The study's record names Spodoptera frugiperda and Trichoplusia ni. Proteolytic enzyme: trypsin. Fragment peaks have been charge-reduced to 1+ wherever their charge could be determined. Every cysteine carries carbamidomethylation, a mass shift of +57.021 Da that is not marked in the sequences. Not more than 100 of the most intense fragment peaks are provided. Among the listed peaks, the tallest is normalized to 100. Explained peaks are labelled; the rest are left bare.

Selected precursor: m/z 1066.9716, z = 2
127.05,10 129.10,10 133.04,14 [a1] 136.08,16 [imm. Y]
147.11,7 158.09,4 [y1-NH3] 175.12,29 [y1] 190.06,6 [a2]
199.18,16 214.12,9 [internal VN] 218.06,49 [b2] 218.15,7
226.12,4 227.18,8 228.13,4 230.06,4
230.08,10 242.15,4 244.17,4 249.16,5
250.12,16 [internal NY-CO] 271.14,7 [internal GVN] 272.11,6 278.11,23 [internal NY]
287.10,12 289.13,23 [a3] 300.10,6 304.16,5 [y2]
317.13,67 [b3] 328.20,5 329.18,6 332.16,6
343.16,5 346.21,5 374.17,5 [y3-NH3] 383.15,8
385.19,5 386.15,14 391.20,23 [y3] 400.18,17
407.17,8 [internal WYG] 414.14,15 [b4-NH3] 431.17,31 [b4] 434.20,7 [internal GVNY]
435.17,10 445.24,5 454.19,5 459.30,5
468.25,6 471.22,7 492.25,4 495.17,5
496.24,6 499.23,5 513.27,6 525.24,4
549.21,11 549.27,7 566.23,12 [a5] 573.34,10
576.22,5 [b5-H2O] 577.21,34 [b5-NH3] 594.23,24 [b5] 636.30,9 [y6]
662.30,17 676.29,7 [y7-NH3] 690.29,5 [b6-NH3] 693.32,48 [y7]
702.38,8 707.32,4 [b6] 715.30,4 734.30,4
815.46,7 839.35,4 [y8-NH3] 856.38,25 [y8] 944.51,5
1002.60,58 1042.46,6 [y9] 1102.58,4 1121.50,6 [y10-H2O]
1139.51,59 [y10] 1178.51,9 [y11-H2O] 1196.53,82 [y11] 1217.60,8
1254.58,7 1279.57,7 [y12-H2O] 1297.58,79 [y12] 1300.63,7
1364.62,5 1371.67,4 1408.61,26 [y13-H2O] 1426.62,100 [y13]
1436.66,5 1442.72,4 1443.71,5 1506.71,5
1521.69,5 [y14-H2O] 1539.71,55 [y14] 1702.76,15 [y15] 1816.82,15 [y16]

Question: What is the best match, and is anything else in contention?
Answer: {"CGVNYIETGPWYGSGTSER": "99%"}

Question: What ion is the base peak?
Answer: m/z 1426.62: y13, the last 13 residues (ETGPWYGSGTSER), charge 1+.

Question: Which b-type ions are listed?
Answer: b2, b3, b4, b5 and b6.